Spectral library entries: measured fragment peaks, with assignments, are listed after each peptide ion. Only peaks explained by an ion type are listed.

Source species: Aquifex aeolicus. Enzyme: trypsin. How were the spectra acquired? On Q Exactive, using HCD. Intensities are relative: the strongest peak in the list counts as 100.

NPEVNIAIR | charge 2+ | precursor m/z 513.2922
175.119	28	y(1)
184.108	10	a(2)
195.077	21	b(2)-NH3
212.103	20	b(2)
271.177	11	y(2)-NH3
288.203	11	y(2)
324.118	20	b(3)-NH3
341.145	18	b(3)
359.238	42	y(3)
447.264	11	y(8)-H2O^2
456.270	46	y(8)^2
472.326	27	y(4)
586.369	80	y(5)
685.434	100	y(6)
796.466	30	y(7)-H2O
814.476	53	y(7)
Probability: 99%

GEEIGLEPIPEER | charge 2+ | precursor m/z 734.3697
159.076	5	a(2)
171.112	9	int. IG
175.118	18	y(1)
187.071	38	b(2)
215.139	11	int. EI-CO
243.135	9	int. EI
298.102	6	b(3)-H2O
300.155	7	int. EIG
304.162	10	y(2)
316.113	44	b(3)
401.202	5	a(4)
429.198	5	b(4)
486.219	7	b(5)
513.227	7	y(4)-NH3
530.256	26	y(4)
723.360	5	y(6)-NH3
728.340	4	b(7)
740.391	100	y(6)
869.437	27	y(7)
1039.542	63	y(9)
1152.628	7	y(10)
Probability: 99%

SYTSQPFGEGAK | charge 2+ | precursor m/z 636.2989
171.076	5	int. TS-H2O
189.087	4	int. TS
216.098	3	int. SQ
223.108	75	a(2)
251.102	28	b(2)
258.146	6	y(3)-NH3
265.119	3	int. YT
275.171	9	y(3)
299.135	5	int. TSQ-H2O
317.146	4	int. TSQ
334.140	6	b(3)-H2O
352.150	12	b(3)
404.214	4	y(4)
421.170	6	b(4)-H2O
431.192	6	int. PFGE
461.236	12	y(5)
549.232	4	b(5)-H2O
559.252	4	int. PFGEGA
608.302	7	y(6)
687.348	5	y(7)-H2O
705.357	100	y(7)
920.445	25	y(9)
1021.494	32	y(10)
Probability: 99%

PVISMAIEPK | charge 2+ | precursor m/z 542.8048
169.133	100	a(2)
197.128	91	b(2)
244.165	59	y(2)
355.199	14	y(3)-H2O
369.250	51	a(4)
379.234	95	b(4)-H2O
397.245	73	b(4)
403.202	16	int. ISMA
557.332	21	y(5)
688.373	12	y(6)
775.400	55	y(7)
888.485	83	y(8)
987.558	15	y(9)
Probability: 99%